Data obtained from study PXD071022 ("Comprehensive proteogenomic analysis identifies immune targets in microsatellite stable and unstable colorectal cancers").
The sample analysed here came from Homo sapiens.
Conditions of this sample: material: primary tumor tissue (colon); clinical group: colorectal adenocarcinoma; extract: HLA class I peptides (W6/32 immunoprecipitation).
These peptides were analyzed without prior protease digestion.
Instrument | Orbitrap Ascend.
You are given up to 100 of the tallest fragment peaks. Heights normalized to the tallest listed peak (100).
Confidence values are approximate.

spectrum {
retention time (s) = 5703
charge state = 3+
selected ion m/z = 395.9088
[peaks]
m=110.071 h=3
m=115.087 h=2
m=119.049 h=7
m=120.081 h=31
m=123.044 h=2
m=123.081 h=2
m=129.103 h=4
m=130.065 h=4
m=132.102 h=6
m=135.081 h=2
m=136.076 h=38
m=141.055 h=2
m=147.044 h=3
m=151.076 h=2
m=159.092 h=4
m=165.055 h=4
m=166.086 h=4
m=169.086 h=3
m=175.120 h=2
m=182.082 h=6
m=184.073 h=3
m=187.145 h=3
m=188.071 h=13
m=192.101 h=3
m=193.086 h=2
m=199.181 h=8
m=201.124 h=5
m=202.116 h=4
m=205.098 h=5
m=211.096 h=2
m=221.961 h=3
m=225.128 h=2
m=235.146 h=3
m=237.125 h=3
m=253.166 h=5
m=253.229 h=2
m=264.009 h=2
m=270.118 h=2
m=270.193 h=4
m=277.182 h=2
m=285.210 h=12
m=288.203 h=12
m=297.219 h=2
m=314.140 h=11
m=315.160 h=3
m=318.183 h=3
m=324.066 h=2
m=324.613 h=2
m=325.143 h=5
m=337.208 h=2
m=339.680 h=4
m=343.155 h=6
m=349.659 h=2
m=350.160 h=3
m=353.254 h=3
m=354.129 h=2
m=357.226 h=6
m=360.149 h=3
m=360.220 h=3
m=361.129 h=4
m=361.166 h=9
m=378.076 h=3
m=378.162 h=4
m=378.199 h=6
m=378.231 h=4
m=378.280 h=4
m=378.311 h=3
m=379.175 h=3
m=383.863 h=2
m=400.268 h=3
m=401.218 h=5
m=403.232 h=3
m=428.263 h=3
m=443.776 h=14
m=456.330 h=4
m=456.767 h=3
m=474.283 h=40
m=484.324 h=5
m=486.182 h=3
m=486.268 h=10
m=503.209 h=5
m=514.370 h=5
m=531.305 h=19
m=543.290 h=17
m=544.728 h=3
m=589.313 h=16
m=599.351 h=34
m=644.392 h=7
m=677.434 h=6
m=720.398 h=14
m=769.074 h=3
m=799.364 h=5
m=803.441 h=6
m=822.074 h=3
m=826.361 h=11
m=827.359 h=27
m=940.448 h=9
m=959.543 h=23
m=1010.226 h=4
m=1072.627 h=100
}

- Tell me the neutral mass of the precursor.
  The neutral mass is 1184.705 Da, from (m/z − 1.00728) × 3.

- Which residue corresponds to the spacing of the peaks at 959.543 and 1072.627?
  Peak-to-peak difference 113.084; matches leucine or isoleucine (L/I), residue mass 113.084.

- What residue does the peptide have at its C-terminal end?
  Tryptophan (W)

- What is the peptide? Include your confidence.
  * LLRTLDLRW (high, 99%)

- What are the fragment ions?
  [(205.10, "y1 +W"), (474.28, "y3 +LR"), (589.31, "y4 +D"), (803.44, "y6 +TL"), (959.54, "y7 +R"), (1072.63, "y8 +L"), (484.32, "b4"), (199.18, "a2"), (456.33, "a4"), (486.27, "internal RTLD"), (159.09, "immonium W")]

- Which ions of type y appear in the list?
  y1, y3, y4, y6, y7 and y8.

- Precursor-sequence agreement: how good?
  We calculate m/z 395.9083, so the error is +1.3 ppm.

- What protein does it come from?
  Lysine-specific demethylase 2A (KDM2A, Q9Y2K7), residues 1002 to 1010.